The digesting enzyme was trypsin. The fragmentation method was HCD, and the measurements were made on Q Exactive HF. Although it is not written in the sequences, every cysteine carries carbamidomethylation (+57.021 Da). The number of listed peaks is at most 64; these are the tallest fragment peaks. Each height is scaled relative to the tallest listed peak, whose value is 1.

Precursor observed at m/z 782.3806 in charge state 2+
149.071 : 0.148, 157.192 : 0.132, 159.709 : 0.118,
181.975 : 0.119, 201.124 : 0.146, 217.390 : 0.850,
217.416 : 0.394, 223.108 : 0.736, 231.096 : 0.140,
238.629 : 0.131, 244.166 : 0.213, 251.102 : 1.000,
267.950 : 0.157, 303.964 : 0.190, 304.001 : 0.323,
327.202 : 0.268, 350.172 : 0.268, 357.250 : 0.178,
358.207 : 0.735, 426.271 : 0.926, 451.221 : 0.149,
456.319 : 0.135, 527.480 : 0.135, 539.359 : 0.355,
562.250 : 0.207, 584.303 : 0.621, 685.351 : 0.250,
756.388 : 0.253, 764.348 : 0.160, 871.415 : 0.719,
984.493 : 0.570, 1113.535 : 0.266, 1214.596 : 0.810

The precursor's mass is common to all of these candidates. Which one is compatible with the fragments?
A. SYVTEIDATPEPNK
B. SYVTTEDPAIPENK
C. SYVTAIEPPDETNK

SYVTEIDATPEPNK, option A. Compare the matched b and y ions: 11 for A, 5 for B and 5 for C.

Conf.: 99%
Marked peaks:
internal VT 201.124
a2+ 223.108
internal TE 231.096
b2+ 251.102
b3+ 350.172
y3+ 358.207
b4+ 451.221
b5-H2O+ 562.250
y5+ 584.303
y6+ 685.351
y7+ 756.388
y8+ 871.415
y9+ 984.493
y10+ 1113.535
y11+ 1214.596